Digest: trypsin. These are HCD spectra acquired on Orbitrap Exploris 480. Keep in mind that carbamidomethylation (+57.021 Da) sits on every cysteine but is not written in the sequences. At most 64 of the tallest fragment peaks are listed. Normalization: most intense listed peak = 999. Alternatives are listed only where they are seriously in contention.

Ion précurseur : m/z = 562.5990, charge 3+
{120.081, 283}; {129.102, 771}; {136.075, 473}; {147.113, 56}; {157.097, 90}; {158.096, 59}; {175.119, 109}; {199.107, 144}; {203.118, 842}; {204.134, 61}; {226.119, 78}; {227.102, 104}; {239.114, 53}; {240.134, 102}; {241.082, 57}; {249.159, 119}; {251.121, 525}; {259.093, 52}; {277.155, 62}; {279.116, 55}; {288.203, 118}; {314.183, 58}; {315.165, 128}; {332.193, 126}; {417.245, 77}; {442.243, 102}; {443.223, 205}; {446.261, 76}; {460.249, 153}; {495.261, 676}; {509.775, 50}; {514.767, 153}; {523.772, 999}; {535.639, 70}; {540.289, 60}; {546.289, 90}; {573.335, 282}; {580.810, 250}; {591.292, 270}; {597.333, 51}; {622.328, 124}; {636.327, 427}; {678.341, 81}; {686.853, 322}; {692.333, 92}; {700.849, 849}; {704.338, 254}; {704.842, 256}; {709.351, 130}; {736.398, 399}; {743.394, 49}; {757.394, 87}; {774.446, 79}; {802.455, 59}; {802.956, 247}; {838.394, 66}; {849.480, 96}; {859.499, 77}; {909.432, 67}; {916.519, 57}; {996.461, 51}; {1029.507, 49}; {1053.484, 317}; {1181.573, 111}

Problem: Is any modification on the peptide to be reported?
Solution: The answer is no.

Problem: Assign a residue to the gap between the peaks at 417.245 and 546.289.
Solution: With a residue mass of 129.043, glutamate (E) matches the gap of 129.044.

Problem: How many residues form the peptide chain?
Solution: The peptide has 14 residues.

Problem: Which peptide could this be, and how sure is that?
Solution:
  FMPEKGSAEYEELR (confidence 0.99)

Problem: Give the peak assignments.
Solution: 120.081 = Imm-F | 136.075 = Imm-Y | 175.119 = y1 | 251.121 = a2 | 279.116 = b2 | 288.203 = y2 | 315.165 = internal-EKG | 417.245 = y3 | 546.289 = y4 | 591.292 = y10 2+ | 704.338 = y12 2+ | 704.842 = y12 2+ isotope | 709.351 = y5 | 838.394 = y6 | 909.432 = y7 | 996.461 = y8 | 1053.484 = y9 | 1181.573 = y10

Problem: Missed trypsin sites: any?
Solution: Yes, 1; the enzyme did not cut after K5.

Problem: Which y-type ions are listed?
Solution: y1, y2, y3, y4, y5, y6, y7, y8, y9, y10 and y12.

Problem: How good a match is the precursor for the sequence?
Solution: Since the calculated m/z is 562.5995, the error works out to -0.9 ppm.